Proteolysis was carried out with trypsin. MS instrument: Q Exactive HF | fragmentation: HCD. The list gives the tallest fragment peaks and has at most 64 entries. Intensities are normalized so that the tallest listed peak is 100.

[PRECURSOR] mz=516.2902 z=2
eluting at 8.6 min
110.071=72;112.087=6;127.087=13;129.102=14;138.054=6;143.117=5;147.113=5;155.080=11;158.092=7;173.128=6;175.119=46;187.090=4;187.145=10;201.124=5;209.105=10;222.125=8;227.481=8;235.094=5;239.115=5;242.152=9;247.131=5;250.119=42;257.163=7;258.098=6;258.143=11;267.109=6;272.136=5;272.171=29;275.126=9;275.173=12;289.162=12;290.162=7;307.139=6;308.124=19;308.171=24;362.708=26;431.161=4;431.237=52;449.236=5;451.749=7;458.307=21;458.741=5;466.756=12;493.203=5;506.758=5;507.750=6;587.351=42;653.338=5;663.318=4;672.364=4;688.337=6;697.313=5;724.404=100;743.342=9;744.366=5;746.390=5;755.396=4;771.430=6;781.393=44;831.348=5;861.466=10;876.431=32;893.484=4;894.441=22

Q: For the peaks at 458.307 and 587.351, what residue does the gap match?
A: Delta = 129.044; match: glutamate (E) (residue mass 129.043).

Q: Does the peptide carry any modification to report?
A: No reportable modification.

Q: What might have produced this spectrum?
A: VAHHEGLIR (secure, 99%)

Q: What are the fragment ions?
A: 175.119 = y1, 458.307 = y4, 587.351 = y5, 724.404 = y6, 362.708 = y6++, 861.466 = y7, 431.237 = y7++, 466.756 = y8++, 308.171 = b3, 158.092 = y1-NH3, 290.162 = b3-H2O, 143.117 = a2, 209.105 = internal-AH, 239.115 = internal-HE-CO, 247.131 = internal-HH-CO, 267.109 = internal-HE, 275.126 = internal-HH, 110.071 = immonium H, 112.087 = immonium R-NH3

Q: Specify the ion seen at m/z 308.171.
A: Ion b3 is the peak at m/z 308.171: the first 3 residues (VAH), charge 1+.

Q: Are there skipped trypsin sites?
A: No site was missed.

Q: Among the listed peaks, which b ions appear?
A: b3.

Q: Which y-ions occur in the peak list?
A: y1, y4, y5, y6, y7 and y8.